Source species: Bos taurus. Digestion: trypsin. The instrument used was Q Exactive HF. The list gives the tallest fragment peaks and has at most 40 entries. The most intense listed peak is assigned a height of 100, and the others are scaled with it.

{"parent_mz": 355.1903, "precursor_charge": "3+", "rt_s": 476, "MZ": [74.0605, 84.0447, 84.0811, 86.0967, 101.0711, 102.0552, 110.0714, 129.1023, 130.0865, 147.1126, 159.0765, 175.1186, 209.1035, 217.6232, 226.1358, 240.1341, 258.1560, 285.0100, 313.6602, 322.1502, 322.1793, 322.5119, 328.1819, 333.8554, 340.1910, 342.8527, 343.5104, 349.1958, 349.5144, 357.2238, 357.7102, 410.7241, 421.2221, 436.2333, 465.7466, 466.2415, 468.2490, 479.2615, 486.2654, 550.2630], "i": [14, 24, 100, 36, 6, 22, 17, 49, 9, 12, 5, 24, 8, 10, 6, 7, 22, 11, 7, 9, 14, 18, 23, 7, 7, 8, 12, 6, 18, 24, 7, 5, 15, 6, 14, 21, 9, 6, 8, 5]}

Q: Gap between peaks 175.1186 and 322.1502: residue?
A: Here the gap is 147.0316, a match for methionine (M) with oxidation with its residue mass of 147.0354.

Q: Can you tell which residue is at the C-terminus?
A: R, arginine.

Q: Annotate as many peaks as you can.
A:
84.0811  imm. K-NH3
129.1023  b_2++
84.0447  imm. E-H2O
175.1186  y_1
357.2238  y_3-CH4SO
102.0552  imm. E
258.1560  y_2-CH4SO
349.5144  precursor-NH3+++
421.2221  y_3
322.1793  b_5++
322.1502  y_2
486.2654  y_4-CH4SO
313.6602  b_5-NH3++
333.8554  precursor-CH4SO+++
101.0711  imm. Q
550.2630  y_4

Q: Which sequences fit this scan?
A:
1. KKQEEVM[Oxidation]R	0.99

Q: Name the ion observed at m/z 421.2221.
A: The signal at m/z 421.2221 is annotated y_3: the last 3 residues (VMR), charge 1+.

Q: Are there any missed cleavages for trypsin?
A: The sequence shows 2: after K1 and K2.

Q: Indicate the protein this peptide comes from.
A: Formin like 3 (FMNL3, A0AAA9TGU4), residues 936 to 943.

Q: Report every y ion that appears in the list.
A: y1, y2, y3 and y4.